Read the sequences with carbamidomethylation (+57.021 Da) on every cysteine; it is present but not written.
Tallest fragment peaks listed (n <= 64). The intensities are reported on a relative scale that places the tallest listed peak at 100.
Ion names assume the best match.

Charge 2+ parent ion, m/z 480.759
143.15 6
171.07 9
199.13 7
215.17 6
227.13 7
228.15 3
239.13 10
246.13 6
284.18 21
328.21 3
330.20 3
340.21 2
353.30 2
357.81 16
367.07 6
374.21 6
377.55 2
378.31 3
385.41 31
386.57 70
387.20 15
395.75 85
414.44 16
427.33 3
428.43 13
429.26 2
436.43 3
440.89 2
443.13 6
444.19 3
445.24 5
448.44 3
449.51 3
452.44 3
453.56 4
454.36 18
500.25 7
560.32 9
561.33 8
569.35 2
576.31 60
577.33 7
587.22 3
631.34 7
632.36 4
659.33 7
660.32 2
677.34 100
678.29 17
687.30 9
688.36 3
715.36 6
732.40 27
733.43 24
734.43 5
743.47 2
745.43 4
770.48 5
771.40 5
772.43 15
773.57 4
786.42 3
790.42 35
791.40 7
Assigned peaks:
143.15 a2
171.07 b2
246.13 y2
284.18 b3
374.21 y3
385.41 b4
395.75 y7^2
500.25 b5
569.35 b6-H2O
576.31 y5
577.33 y5+i
587.22 b6
659.33 y6-H2O
677.34 y6
678.29 y6+i
715.36 b7
772.43 y7-H2O
773.57 y7-H2O+i
786.42 b8
790.42 y7
791.40 y7+i
Candidates, best first: {"GLLTDSQAR": "99%"}
Modified residues: none | Chemical formula: C39H69N13O15 | Monoisotopic mass: 959.5036 Da | Explained intensity: 55% | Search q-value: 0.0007 | Protein match: Small ribosomal subunit protein uS8 (rpsH, Q601K0) | Residues: 110-118 | Organism: Mesomycoplasma hyopneumoniae | Stretches of unproven order: G1-L2

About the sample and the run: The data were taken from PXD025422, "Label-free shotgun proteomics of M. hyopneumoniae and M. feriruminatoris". Organisms in this study: Mesomycoplasma hyopneumoniae 232 and Mycoplasma feriruminatoris. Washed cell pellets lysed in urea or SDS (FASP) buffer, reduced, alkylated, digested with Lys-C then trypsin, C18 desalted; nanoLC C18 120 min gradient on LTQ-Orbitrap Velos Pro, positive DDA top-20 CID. The sample: strain: 232; material: cells; medium: Hayflick medium without glucose with 0.5% sodium pyruvate; time: 48 h growth. Digested with trypsin. Measured on LTQ Orbitrap Velos (CID). Expect fragment mass errors of up to 0.5 m/z.